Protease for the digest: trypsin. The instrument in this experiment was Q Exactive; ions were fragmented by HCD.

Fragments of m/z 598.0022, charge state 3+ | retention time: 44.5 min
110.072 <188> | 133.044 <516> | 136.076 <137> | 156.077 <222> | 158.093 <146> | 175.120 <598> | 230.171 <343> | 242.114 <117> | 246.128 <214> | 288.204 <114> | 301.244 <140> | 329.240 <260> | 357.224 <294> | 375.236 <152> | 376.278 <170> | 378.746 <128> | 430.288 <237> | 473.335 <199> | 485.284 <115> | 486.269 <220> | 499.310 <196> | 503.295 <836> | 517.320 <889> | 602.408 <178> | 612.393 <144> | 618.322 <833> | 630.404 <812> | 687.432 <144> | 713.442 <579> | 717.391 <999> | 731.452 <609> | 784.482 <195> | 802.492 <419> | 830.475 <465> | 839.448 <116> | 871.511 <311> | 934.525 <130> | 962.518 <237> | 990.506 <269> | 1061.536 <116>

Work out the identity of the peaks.
y1 at 175.120 | y2 at 288.204 | y3 at 375.236 | y4 at 503.295 | y5 at 618.322 | y6 at 717.391 | y7 at 830.475 | y8 at 990.506 | y9 at 1061.536 | b1 at 329.240 | b2 at 430.288 | b3 at 517.320 | b4 at 630.404 | b5 at 731.452 | b6 at 802.492 | b7 at 962.518 | y1-NH3 at 158.093 | y3-H2O at 357.224 | y4-H2O at 485.284 | y4-NH3 at 486.269 | b3-H2O at 499.310 | b4-H2O at 612.393 | b5-H2O at 713.442 | b6-H2O at 784.482 | a1 at 301.244 | a4 at 602.408 | a7 at 934.525 | Imm-C(cam) at 133.044 | whole tag at 230.171

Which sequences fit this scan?
[+229.1629]-VTSLTAC[+57.0215]LVDQSLR
Assignment confidence: confident

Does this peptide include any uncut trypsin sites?
No missed sites.

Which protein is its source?
Thy-1 membrane glycoprotein (THY1, P04216), residues 22 to 35.